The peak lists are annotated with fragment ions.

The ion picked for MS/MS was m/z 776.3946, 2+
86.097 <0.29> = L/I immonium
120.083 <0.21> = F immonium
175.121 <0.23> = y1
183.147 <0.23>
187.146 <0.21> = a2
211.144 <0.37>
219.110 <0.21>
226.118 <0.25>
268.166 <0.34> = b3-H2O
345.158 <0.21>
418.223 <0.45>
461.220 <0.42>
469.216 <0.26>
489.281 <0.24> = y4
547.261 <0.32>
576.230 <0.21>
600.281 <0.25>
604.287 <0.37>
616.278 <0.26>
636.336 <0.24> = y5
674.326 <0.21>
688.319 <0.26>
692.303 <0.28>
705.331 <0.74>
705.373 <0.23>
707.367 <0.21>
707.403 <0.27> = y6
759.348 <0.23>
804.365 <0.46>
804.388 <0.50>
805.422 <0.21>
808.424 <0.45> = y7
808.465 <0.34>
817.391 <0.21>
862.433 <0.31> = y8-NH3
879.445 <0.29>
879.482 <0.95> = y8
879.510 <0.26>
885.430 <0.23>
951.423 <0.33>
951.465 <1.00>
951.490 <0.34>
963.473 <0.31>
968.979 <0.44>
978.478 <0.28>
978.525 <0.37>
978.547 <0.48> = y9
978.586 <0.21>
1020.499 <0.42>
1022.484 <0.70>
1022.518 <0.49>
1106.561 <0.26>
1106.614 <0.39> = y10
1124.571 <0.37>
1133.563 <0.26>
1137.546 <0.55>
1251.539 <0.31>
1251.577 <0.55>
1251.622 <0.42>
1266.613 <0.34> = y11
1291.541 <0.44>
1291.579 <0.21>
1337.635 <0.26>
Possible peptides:
1. LTAC[Carbamidomethyl]QVATAFNLSR | very likely
Modifications: carbamidomethylation on C4; Chemical formula: C66H110N20O21S; Monoisotopic mass: 1550.7875 Da; Precursor mass error: -8.3 ppm; Species: Homo sapiens; Measured neutral mass: 1550.775 Da; Order not shown by the fragments: L1-A3, N11-S13

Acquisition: Origin (species): Homo sapiens. The digestion used trypsin. Data were collected on TripleTOF 5600.